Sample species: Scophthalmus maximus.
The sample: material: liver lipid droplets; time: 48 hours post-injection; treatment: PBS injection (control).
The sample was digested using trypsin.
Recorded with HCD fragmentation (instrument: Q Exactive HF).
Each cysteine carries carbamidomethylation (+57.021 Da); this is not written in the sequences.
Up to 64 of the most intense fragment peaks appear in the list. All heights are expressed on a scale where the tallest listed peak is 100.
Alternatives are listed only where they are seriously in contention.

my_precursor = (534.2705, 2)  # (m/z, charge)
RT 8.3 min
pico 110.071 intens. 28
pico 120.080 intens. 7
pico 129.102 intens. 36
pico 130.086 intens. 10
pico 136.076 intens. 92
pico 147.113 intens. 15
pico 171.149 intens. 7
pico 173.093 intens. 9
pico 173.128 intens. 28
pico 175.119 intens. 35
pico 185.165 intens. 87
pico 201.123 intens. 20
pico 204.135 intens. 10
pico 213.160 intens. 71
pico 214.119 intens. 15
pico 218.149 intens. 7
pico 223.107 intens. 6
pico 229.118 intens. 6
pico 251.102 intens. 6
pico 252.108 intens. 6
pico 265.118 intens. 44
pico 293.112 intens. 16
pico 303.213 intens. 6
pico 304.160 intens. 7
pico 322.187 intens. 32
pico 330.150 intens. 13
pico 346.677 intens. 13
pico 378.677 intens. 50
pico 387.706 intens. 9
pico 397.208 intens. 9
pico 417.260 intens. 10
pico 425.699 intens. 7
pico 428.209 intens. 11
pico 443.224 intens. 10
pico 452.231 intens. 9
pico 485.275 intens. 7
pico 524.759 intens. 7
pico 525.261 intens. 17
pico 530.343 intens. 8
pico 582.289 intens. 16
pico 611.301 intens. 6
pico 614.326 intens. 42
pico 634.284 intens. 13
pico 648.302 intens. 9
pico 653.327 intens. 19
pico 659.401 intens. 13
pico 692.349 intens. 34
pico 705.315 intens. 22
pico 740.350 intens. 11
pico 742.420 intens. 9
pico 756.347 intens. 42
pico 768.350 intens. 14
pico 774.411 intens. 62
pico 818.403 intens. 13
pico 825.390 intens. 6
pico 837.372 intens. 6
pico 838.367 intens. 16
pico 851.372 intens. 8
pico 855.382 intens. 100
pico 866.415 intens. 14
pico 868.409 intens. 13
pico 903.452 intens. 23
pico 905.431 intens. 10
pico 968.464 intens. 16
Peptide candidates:
1) VLSDAGGASYK, 0.99
PTMs: none
Chemical formula: C46H74N12O17
Precursor mass error: -2.8 ppm
Precursor neutral mass: 1066.526 Da
Residues the ladder does not order: G7-A8, S9-Y10
Explained peaks:
m/z 129.10: y1-H2O
m/z 130.09: y1-NH3
m/z 136.08: imm Y
m/z 147.11: y1
m/z 185.17: a2
m/z 213.16: b2
m/z 397.21: y3
m/z 525.26: y5
m/z 582.29: y6
m/z 653.33: y7
m/z 740.35: b9-H2O
m/z 768.35: y8
m/z 837.37: y9-H2O
m/z 838.37: y9-NH3
m/z 855.38: y9
m/z 968.46: y10